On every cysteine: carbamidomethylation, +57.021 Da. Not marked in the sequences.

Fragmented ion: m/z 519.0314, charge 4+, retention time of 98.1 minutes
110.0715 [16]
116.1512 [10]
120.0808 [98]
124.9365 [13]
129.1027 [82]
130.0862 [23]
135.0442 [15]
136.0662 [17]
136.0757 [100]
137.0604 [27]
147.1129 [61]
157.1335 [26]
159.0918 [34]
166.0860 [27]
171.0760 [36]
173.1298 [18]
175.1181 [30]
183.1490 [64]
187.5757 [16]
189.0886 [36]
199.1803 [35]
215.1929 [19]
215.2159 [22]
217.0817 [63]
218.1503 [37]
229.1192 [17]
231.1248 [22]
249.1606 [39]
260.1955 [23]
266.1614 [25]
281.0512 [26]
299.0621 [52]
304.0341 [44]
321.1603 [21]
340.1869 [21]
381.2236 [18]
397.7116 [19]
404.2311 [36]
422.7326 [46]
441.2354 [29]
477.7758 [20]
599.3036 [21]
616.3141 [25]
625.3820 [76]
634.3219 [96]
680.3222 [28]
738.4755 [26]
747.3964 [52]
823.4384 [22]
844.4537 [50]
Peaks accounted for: [(147.1129, "y1"), (218.1503, "y2"), (404.2311, "y3"), (634.3219, "y5"), (747.3964, "y6"), (844.4537, "y7"), (422.7326, "y7^2"), (266.1614, "b2"), (625.3820, "b5"), (738.4755, "b6"), (477.7758, "b8^2"), (129.1027, "y1-18"), (130.0862, "y1-17"), (616.3141, "y5-18"), (171.0760, "internal TS-18"), (189.0886, "internal TS"), (217.0817, "internal TD"), (340.1869, "internal PLE"), (441.2354, "internal PLET"), (110.0715, "Imm-H"), (120.0808, "Imm-F"), (159.0918, "Imm-W")]
Call: KHLFVITDTSSPLETWAK (confidence 99%)
Molecular formula: C96H149N23O28 | Theoretical neutral mass: 2072.0942 Da | Share of listed intensity explained: 55% | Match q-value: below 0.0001 | Protein: Glucose-6-phosphate isomerase (pgi, A0AAI8MNU8) | Protein positions: 163-180 | Measured neutral mass: 2072.096 Da | Order not shown by the fragments: K1-H2, L3-V5, T7-D8, T9-S11, E14-T15

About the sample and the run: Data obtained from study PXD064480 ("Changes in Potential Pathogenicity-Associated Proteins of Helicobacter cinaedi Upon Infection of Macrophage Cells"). Material from Helicobacter cinaedi CCUG 18818 = ATCC BAA-847 was analysed. The sample: strain: ATCC BAA-847. enzyme=trypsin. Mass spectrometer: Q Exactive HF.